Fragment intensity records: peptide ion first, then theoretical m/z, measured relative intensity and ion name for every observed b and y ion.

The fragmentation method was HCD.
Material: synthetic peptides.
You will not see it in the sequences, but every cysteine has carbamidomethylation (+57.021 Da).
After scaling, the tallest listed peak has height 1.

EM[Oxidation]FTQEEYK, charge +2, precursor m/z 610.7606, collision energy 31
mz 147.113 abund 0.17 = y1
mz 277.085 abund 0.21 = b2
mz 310.176 abund 0.42 = y2
mz 399.187 abund 0.02 = y6(2+)
mz 424.154 abund 0.02 = b3
mz 439.219 abund 0.16 = y3
mz 472.722 abund 0.04 = y7(2+)
mz 546.239 abund 0.02 = y8(2+)
mz 568.261 abund 0.33 = y4
mz 696.320 abund 0.37 = y5
mz 797.368 abund 0.72 = y6
mz 944.436 abund 1.00 = y7

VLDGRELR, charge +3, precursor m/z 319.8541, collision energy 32
mz 175.119 abund 0.23 = y1
mz 288.203 abund 0.25 = y2
mz 315.688 abund 1.00 = y5(2+)
mz 373.201 abund 0.26 = y6(2+)
mz 417.246 abund 0.17 = y3
mz 429.743 abund 0.30 = y7(2+)

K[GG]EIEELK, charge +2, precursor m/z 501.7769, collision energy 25
mz 147.113 abund 0.46 = y1
mz 260.197 abund 0.86 = y2
mz 372.188 abund 0.41 = b2
mz 389.239 abund 0.12 = y3
mz 485.272 abund 0.27 = b3
mz 518.282 abund 0.38 = y4
mz 614.314 abund 0.09 = b4
mz 631.366 abund 1.00 = y5
mz 743.357 abund 0.62 = b5
mz 760.409 abund 0.42 = y6
mz 856.441 abund 0.50 = b6

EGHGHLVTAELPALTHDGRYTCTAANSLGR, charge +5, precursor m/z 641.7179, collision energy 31
mz 175.119 abund 0.05 = y1
mz 232.140 abund 0.04 = y2
mz 259.609 abund 0.04 = b5(2+)
mz 316.151 abund 0.25 = b6(2+)
mz 324.130 abund 0.03 = b3
mz 345.224 abund 0.03 = y3
mz 365.685 abund 0.19 = b7(2+)
mz 381.152 abund 0.02 = b4
mz 416.209 abund 0.08 = b8(2+)
mz 432.257 abund 0.06 = y4
mz 451.728 abund 0.05 = b9(2+)
mz 516.249 abund 0.16 = b10(2+)
mz 518.211 abund 0.30 = b5
mz 546.299 abund 0.12 = y5
mz 560.262 abund 0.14 = y15(3+)
mz 572.791 abund 0.05 = b11(2+)
mz 593.945 abund 0.09 = y16(3+)
mz 617.337 abund 0.14 = y6
mz 621.317 abund 0.03 = b12(2+)
mz 631.295 abund 0.35 = b6
mz 631.639 abund 0.06 = y17(3+)
mz 655.318 abund 0.05 = y18(3+)
mz 656.836 abund 0.03 = b13(2+)
mz 687.669 abund 0.91 = y19(3+)
mz 713.846 abund 0.28 = y13(2+)
mz 725.364 abund 0.14 = y20(3+)
mz 730.363 abund 0.09 = b7
mz 768.378 abund 0.05 = y21(3+)
mz 771.360 abund 0.29 = y14(2+)
mz 789.421 abund 0.05 = y8
mz 792.057 abund 0.05 = y22(3+)
mz 825.740 abund 0.07 = y23(3+)
mz 839.889 abund 0.31 = y15(2+)
mz 887.094 abund 0.01 = b25(3+)
mz 890.413 abund 0.40 = y16(2+)
mz 902.448 abund 0.03 = b9
mz 946.955 abund 0.17 = y17(2+)
mz 949.452 abund 0.03 = y9
mz 982.474 abund 0.14 = y18(2+)
mz 1031.000 abund 0.83 = y19(2+)
mz 1031.490 abund 1.00 = b10
mz 1050.500 abund 0.01 = y10
mz 1087.542 abund 0.06 = y20(2+)
mz 1144.575 abund 0.03 = b11
mz 1152.063 abund 0.06 = y21(2+)
mz 1187.582 abund 0.02 = y22(2+)
mz 1213.563 abund 0.01 = y11